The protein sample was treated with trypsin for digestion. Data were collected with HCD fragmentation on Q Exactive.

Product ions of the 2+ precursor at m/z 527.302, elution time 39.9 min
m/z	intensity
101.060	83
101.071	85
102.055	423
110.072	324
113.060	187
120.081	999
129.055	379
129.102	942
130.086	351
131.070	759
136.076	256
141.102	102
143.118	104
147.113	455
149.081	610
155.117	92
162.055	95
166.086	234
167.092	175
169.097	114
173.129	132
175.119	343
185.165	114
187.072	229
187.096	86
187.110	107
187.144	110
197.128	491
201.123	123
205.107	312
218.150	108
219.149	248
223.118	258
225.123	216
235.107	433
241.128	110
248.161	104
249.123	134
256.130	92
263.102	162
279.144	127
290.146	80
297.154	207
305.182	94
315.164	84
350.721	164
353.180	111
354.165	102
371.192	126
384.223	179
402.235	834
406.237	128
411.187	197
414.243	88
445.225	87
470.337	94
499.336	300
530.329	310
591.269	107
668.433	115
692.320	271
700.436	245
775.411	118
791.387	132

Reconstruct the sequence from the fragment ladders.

The precursor m/z of 527.302 at charge 2+ translates to a neutral mass of 1052.589 Da.

y series, C-terminal end first, starting from the mass of water plus a proton (19.018):
y1 147.113: +128.095 = K
y2 248.161: +101.048 = T
y3 305.182: +57.021 = G
y4 402.235: +97.053 = P
y5 530.329: +128.094 = K
y7 700.436: +170.107 = a gap that may be A + V, or G + L/I (this step gives no order)
From the last y ion to the intact peptide (MH+): 353.16 = an unresolved gap

b series, read from the N-terminus, beginning at a proton (1.007):
b(n) 225.123: +224.116 = an unresolved gap
b(n) 354.165: +129.042 = E
b(n) 411.187: +57.022 = G

Given the precursor mass, the b ion at 411.187 and the y ion at 530.329 break bonds that are 113.09 apart: L/I

Sequence with mass gaps: <gap 224.116>EGLKPGTK. Mass does not tell L from I, so L stands for either.

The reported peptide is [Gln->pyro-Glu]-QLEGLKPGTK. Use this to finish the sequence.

[Gln->pyro-Glu]-QL accounts for the 224.116 gap (calc. 224.116).
Whole peptide: calculated 1052.587 Da, measured 1052.589.

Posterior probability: 0.99
Fragment ions:
ion	m/z
y1-H2O	129.102
y4	402.235
a2	197.128
y1	147.113
immonium E	102.055
y1-NH3	130.086
y5	530.329
y7	700.436
b2	225.123
b4	411.187
y4-H2O	384.223
y7^2	350.721
y8-H2O^2	406.237
y2	248.161
b3	354.165
y3	305.182
internal-PGT	256.130
immonium Q	101.071